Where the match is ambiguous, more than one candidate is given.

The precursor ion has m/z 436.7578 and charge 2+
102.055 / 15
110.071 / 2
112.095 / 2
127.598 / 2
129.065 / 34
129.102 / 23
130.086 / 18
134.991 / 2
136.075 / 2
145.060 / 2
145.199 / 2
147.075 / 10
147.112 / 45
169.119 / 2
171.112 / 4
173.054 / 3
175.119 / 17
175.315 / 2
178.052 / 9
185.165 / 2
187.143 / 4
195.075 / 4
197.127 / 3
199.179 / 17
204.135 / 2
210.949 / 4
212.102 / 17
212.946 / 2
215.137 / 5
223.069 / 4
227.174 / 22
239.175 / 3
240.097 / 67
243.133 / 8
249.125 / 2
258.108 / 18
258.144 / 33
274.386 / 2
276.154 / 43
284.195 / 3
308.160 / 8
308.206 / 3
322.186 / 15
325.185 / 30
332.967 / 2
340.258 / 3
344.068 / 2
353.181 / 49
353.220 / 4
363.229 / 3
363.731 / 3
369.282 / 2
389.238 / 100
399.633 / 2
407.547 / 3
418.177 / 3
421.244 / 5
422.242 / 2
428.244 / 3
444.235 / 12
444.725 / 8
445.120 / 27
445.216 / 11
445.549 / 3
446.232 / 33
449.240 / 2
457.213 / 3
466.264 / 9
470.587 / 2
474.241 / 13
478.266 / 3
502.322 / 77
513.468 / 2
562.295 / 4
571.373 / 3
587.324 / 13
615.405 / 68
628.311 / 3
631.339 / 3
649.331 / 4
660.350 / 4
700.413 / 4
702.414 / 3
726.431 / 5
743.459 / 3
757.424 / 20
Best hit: EQIILEK
Estimated probability: 99%
Modifications: none | Chemical formula: C39H69N9O13 | Calculated monoisotopic mass: 871.5015 Da | Matched intensity: 61% | Backbone bonds with an ion: 6 of 6 | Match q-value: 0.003
Fragment assignments:
m/z 102.055: a1
m/z 129.102: y1-H2O
m/z 130.086: y1-NH3
m/z 147.112: y1
m/z 199.179: internal II-CO
m/z 215.137: internal LE-CO
m/z 227.174: internal II
m/z 240.097: b2-H2O
m/z 243.133: internal LE
m/z 258.108: b2
m/z 258.144: y2-H2O
m/z 276.154: y2
m/z 308.206: y5²⁺
m/z 340.258: internal IIL
m/z 353.181: b3-H2O
m/z 363.229: y6-H2O²⁺
m/z 389.238: y3
m/z 428.244: precursor-NH3²⁺
m/z 466.264: b4-H2O
m/z 502.322: y4
m/z 615.405: y5
m/z 726.431: y6-NH3
m/z 743.459: y6

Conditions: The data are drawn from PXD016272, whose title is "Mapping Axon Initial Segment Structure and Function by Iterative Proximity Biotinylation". This one is from Rattus norvegicus. Experimental condition: strain: Sprague-Dawley; material: primary hippocampal neurons; extract: streptavidin pull-down of biotinylated proteins. Proteins were cut into peptides with trypsin. Method used for fragmentation: HCD.